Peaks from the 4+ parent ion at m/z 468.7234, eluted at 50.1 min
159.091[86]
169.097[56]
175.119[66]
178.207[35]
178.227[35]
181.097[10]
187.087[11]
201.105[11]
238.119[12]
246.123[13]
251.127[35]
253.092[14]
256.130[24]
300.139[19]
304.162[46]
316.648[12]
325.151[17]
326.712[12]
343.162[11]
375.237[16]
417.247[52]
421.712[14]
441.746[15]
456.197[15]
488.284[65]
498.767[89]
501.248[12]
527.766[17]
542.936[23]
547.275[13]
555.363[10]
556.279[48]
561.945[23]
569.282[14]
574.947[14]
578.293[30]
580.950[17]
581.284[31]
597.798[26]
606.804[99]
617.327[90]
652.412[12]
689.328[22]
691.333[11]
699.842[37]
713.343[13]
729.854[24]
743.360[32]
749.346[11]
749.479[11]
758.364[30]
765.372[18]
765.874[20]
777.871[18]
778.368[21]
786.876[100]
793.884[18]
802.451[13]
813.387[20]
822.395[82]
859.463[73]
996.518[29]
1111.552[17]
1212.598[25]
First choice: MPASSWTDHK[+114.0429]EALER [secure]
Mods: a diglycine remnant of ubiquitin on K10
Molecular formula: C79H122N24O27S
Calculated mass: 1870.8632 Da
Precursor mass error: +0.7 ppm
Matched intensity: 71%
Protein match: Cortexin-1 (CTXN1, P60606)
Residues: 60-74
Residues the ladder does not order: none
Matched peaks: 175.12: y1, 304.16: y2, 417.25: y3, 488.28: y4, 617.33: y5, 859.46: y6, 996.52: y7, 498.77: y7^2, 1111.55: y8, 556.28: y8^2, 1212.60: y9, 606.80: y9^2, 699.84: y10^2, 743.36: y11^2, 786.88: y12^2, 822.40: y13^2, 580.95: y14^3, 300.14: b3, 547.28: y8-H2O^2, 597.80: y9-H2O^2, 691.33: y10-NH3^2, 777.87: y12-H2O^2, 778.37: y12-NH3^2, 813.39: y13-H2O^2, 456.20: b5-H2O, 201.11: a2, 169.10: internal PA, 238.12: internal PAS-H2O, 253.09: internal DH, 256.13: internal PAS, 343.16: internal PASS, 159.09: Imm-W, 581.28: y14^3 isotope

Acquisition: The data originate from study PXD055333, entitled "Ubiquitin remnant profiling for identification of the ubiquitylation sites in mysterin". The sample was taken from Homo sapiens. Conditions of this sample: strain: HEK293T; material: cells; genotype: mysterin RING finger and RZ finger mutant (H4014N/H4509A) overexpression; extract: K-ε-GG ubiquitin remnant peptide enrichment. The sample was digested using trypsin. Instrument = Orbitrap Fusion Lumos; fragmentation = HCD.